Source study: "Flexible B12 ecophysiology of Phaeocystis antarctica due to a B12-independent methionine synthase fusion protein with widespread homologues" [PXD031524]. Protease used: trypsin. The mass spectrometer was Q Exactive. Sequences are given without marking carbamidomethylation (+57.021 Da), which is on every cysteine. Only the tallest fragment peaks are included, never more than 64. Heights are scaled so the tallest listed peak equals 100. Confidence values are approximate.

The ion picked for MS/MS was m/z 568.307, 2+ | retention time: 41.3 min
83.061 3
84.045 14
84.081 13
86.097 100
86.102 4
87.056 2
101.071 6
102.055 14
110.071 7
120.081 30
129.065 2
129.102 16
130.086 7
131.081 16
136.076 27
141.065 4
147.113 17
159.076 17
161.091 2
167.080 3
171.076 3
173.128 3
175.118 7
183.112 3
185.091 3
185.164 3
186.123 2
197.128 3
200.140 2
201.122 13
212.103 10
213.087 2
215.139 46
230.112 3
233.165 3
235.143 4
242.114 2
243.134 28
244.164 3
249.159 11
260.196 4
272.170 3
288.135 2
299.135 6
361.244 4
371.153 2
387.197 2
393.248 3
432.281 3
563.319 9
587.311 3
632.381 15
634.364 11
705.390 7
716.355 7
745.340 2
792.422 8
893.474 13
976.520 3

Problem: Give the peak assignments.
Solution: [(147.113, "y1"), (260.196, "y2"), (361.244, "y3"), (432.281, "y4"), (563.319, "y5"), (634.364, "y6"), (705.390, "y7"), (792.422, "y8"), (893.474, "y9"), (243.134, "b2"), (129.102, "y1-H2O"), (130.086, "y1-NH3"), (215.139, "a2"), (131.081, "internal SA-CO"), (141.065, "internal SA-H2O"), (159.076, "internal SA"), (212.103, "internal SAA-H2O"), (230.112, "internal SAA"), (84.045, "immonium E-H2O"), (84.081, "immonium K-NH3"), (86.097, "immonium L/I"), (102.055, "immonium E")]

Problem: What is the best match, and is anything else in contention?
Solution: LETSAAMATIK (99%)

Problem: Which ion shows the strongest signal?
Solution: The peak at m/z 86.097 is assigned to immonium L/I, which represents the immonium ion of leucine or isoleucine.

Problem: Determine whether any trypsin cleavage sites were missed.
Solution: Missed sites: 0.

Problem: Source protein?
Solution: DJ-1/PfpI domain-containing protein (PANT1444_LOCUS17454, A0A7S0NBL2), residues 98 to 108.

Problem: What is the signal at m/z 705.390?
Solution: The signal at m/z 705.390 is annotated y7: the last 7 residues (AAMATIK), charge 1+.